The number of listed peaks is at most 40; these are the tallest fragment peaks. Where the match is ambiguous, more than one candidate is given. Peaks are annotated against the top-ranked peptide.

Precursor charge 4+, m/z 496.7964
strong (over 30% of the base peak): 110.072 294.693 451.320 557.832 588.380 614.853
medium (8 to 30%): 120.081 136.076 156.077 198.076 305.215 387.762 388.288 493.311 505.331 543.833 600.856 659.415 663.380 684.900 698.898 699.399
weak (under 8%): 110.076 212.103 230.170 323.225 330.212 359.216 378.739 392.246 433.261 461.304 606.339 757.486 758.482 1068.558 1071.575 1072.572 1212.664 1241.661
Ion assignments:
y1 +K[+304.2071]	451.32
y2 +H	588.38
y2++	294.69
y3 +A	659.42
y3++	330.21
y4++ +P	378.74
b1 +[+304.2071]-S	392.25
b2 +L	505.33
b4++ +IR	387.76
b6++ +PN	493.31
b7++ +E	557.83
b8++ +N	614.85
b9++ +P	663.38
b10++ +A	698.90
b4-NH3	757.49
b8-NH3++	606.34
internal PN	212.10
immonium H	110.07
cleaved tag	305.22
b10++ isotope	699.40
Match: [+304.2071]-SLIRPNENPAHK[+304.2071], 0.75; alternatively [+304.2071]-SIIRPNENPAHK[+304.2071], 0.25
I/L variants: identical fragment masses.
Neutral mass: 1983.156 Da

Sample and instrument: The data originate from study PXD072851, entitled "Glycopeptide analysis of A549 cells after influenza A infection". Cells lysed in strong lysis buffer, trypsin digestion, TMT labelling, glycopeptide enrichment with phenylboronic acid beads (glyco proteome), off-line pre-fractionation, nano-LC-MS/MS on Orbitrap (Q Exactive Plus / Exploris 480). Sample conditions: organism: Homo sapiens; influenza A virus; strain: A549; material: cells; fraction: F13. Proteolysis: trypsin. Fragmentation was done with HCD.